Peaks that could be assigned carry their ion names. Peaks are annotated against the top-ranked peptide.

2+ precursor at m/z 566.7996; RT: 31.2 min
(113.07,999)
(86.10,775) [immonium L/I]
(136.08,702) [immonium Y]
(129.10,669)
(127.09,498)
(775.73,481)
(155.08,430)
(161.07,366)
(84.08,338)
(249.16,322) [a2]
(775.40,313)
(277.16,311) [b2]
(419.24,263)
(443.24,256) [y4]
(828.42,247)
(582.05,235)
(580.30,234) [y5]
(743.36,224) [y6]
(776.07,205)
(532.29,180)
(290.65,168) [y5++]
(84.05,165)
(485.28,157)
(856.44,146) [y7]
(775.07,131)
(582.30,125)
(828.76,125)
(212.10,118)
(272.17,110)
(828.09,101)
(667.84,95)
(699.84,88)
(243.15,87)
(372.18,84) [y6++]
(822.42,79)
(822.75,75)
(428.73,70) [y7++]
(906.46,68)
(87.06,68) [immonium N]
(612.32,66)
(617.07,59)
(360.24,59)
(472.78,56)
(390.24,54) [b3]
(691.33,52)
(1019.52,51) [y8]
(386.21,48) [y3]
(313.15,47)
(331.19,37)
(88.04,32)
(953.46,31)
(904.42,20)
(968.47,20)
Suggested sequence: IYLYHGPNR, confident, 99%
Theoretical neutral mass: 1131.5825 Da; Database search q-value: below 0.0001; From protein: Transcription termination factor 2 (Ttf2, Q5NC05); Protein's organism: Mus musculus; Measured neutral mass: 1131.585 Da

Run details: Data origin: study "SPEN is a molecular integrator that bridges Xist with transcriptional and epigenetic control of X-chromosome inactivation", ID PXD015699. The sample was sourced from Mus musculus. Experimental condition: material: nuclear extract; extract: GFP-trap immunoprecipitate. Enzymatic digestion was performed using trypsin. Acquired on Q Exactive HF-X with HCD.